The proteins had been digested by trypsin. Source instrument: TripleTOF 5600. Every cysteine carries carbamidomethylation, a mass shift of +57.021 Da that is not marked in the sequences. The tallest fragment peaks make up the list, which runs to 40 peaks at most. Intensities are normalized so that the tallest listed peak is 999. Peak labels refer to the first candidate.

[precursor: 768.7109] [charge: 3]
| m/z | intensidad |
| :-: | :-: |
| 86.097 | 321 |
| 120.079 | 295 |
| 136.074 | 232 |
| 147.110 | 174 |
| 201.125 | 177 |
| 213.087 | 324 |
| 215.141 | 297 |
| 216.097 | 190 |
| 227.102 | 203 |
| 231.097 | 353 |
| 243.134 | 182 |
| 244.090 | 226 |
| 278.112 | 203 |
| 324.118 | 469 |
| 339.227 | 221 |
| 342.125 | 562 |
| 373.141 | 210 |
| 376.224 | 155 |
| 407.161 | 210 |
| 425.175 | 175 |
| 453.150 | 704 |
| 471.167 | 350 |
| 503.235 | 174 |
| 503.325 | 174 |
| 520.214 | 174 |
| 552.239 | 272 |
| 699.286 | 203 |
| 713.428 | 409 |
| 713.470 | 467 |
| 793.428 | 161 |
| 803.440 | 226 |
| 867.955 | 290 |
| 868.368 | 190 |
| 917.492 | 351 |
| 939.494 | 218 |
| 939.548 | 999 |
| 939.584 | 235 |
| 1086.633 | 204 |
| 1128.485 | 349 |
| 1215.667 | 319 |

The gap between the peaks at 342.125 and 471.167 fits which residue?
For a gap of 129.042, the match is glutamate (E), with residue mass 129.043.

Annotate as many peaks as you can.
m/z 503.325: y4
m/z 713.470: y6 +PI
m/z 939.548: y8 +PE
m/z 1086.633: y9 +F
m/z 1215.667: y10 +E
m/z 803.440: y13^2 +LYN
m/z 867.955: y14^2 +E
m/z 917.492: y15^2 +V
m/z 342.125: b3 +[Gln->pyro-Glu]-QET
m/z 471.167: b4 +E
m/z 699.286: b6 +VE
m/z 324.118: b3-H2O
m/z 552.239: b5-H2O
m/z 213.087: a2
m/z 215.141: int EL-CO
m/z 227.102: int PE
m/z 231.097: int ET
m/z 243.134: int EL
m/z 86.097: immonium L/I
m/z 120.079: immonium F
m/z 136.074: immonium Y

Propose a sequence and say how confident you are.
1) [Gln->pyro-Glu]-QETEVELYNEFPEPIKLDK (confident, 99%)

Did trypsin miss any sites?
1 skipped, after K16.

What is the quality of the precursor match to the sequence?
Computed m/z 768.7142, giving -4.4 ppm error.

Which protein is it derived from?
Ras-related protein Rab-7a (RAB7A, P51149), residues 176 to 194.